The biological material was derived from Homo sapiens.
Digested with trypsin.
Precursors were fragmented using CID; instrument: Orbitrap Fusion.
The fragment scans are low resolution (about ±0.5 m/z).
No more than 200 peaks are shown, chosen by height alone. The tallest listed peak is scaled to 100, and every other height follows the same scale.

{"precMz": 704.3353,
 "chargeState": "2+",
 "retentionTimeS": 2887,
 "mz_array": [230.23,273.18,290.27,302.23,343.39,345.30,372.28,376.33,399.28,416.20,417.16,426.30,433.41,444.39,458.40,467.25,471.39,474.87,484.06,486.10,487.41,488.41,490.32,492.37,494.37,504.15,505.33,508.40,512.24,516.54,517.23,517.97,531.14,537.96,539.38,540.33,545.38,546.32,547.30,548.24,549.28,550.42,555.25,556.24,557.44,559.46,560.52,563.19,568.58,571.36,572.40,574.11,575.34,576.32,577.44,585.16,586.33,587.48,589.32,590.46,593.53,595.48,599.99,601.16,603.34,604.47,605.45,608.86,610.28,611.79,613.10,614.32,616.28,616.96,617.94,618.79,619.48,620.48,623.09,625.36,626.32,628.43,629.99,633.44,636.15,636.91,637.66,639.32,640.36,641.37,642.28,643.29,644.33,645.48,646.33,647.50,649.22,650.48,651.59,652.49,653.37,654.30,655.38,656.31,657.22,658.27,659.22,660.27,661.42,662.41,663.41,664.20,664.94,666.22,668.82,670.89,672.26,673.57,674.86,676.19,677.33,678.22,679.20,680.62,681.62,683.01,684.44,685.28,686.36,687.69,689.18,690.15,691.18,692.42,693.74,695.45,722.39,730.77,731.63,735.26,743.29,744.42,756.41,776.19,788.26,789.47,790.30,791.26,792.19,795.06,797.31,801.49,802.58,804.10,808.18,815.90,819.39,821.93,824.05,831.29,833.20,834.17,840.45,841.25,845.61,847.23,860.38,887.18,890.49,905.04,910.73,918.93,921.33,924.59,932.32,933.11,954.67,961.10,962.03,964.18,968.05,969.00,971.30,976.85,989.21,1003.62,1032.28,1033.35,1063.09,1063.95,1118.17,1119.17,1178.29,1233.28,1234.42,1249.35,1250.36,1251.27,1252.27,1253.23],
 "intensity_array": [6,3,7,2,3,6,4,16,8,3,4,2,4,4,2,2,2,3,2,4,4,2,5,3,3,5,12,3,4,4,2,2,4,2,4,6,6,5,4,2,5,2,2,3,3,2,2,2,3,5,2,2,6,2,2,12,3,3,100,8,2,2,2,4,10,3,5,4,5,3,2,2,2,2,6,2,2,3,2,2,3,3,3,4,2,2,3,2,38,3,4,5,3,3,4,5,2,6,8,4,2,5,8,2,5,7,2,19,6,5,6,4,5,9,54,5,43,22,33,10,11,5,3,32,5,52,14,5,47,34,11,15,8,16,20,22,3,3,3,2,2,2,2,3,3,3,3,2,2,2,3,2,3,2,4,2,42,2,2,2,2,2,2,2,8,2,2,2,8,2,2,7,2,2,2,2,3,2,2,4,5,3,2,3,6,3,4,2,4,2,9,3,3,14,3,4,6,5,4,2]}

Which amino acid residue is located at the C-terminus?
R, arginine.

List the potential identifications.
(+229.16)-DVMEDAVEDR (prob. 0.99)

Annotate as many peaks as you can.
290.27 is y2 | 345.30 is b1 | 426.30 is b2-H2O | 575.34 is b3 | 576.32 is b3 isotope | 589.32 is y5 | 590.46 is y5 isotope | 676.19 is a4 | 686.36 is b4-H2O | 695.45 is parent-H2O++ | 819.39 is b5 | 890.49 is b6

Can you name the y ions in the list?
y2 and y5.